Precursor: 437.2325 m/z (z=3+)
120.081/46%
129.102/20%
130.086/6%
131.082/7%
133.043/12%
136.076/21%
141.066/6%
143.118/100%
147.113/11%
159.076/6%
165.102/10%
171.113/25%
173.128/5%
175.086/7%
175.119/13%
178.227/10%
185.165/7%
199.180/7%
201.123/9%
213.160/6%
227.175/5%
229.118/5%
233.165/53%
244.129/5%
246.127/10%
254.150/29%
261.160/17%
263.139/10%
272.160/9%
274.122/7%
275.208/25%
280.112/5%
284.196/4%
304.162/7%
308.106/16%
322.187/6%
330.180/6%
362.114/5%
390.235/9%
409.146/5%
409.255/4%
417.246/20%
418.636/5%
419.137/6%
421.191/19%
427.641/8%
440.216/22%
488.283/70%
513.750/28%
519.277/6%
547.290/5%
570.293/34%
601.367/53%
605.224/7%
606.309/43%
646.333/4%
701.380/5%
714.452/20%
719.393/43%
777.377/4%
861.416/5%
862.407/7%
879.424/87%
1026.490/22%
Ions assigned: y1 +K 147.113, y2 +K 275.208, y3 +D 390.235, y4 +E 519.277, y5 +S 606.309, y6 +L 719.393, y7 +C(cam) 879.424, y7(2+) 440.216, y8 +F 1026.490, y8(2+) 513.750, y9(2+) +L 570.293, b2 +AV 171.113, b3 +L 284.196, y1-18 129.102, y1-17 130.086, y6-18 701.380, y7-18 861.416, a2 143.118, int. LS-28 173.128, int. VL-28 185.165, int. LS 201.123, int. VL 213.160, int. LF-28 233.165, int. DK 244.129, int. C(cam)L-28 246.127, int. LF 261.160, int. C(cam)L 274.122, int. FC(cam)-28 280.112, int. FC(cam) 308.106, int. LFC(cam) 421.191, imm(F) 120.081, imm(C(cam)) 133.043
Suggested sequence: AVLFC(cam)LSEDKK (0.99)
Modifications: carbamidomethylation on C5; Formula: C58H96N14O18S; Error: +0.7 ppm; Explained intensity: 65%; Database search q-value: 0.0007; Protein: Cofilin-1 (CFL1, P23528); Protein positions: 35-45; Precursor neutral mass: 1308.676 Da; Residues the ladder does not order: A1-V2

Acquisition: The analysed material came from Homo sapiens. The peptides result from digestion with trypsin. Data were collected with HCD fragmentation on Orbitrap Fusion Lumos.